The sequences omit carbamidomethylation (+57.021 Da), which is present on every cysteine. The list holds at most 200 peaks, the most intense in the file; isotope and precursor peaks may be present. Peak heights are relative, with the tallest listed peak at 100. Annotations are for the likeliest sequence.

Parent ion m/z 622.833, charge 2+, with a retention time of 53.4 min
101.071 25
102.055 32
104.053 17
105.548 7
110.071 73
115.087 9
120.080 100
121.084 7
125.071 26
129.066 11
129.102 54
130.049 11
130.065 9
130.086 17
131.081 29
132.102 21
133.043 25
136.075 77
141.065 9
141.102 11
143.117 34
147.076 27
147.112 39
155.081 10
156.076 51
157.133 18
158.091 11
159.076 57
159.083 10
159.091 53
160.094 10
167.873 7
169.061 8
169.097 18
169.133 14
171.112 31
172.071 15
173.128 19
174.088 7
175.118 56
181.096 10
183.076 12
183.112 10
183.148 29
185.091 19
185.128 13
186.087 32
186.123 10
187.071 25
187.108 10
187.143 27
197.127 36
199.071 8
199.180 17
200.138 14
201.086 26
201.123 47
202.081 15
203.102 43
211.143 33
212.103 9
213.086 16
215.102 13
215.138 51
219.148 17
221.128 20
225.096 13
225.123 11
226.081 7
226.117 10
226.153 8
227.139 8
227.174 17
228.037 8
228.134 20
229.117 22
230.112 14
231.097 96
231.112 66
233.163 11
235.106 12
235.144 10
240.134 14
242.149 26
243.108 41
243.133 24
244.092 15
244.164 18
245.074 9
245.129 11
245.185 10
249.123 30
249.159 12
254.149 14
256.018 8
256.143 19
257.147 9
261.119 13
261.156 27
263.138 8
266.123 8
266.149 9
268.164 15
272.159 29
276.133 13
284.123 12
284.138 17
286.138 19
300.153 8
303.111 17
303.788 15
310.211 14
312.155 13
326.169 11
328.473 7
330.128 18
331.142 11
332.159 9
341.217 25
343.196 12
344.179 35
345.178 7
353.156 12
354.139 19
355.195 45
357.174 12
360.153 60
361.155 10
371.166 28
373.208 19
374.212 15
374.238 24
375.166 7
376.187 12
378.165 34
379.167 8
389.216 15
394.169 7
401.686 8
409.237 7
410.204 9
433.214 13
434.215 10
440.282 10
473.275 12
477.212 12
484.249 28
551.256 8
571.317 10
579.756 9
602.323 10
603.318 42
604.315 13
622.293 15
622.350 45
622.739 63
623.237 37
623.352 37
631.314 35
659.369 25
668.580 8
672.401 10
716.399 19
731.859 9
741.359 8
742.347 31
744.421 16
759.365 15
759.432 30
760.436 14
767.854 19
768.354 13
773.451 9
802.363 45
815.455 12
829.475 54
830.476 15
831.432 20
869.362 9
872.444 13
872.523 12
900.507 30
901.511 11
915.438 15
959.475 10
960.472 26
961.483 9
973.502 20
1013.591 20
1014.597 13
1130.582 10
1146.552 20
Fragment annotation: y1 +H = 156.076 | y2 +S = 243.108 | y3 +Q = 371.166 | y4 +I = 484.249 | y5 +F = 631.314 | y8 +TIQ = 973.502 | b2 +SA = 159.076 | b3 +L = 272.159 | b4 +T = 373.208 | y2-H2O = 225.096 | y3-H2O = 353.156 | y3-NH3 = 354.139 | y6-H2O = 741.359 | y6-NH3 = 742.347 | b2-H2O = 141.065 | b3-H2O = 254.149 | b4-H2O = 355.195 | a2 = 131.081 | a3 = 244.164 | internal TIQ = 343.196 | internal IQF = 389.216 | immonium Q = 101.071 | immonium H = 110.071 | immonium F = 120.080 | immonium F isotope = 121.084
Candidates, best first:
* SALTIQFIQSH (confidence 99%)
Modifications: none
Elemental formula: C56H89N15O17
Calculated mass: 1243.6561 Da
Explained intensity: 19%
Cleavages seen: 8 of 10
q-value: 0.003
Source protein: Ras-like protein RAS2 (LOC116288200, A0A6P8H372)
Residues: 25-35
Order taken from the database: S1-A2, I5-Q6

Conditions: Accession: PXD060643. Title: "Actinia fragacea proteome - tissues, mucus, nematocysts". Species of origin: Actinia fragacea. Recorded for this sample: extract: SDT buffer protein extract, trypsin digest. Protease used: trypsin. The instrument in this experiment was Q Exactive HF; ions were fragmented by HCD.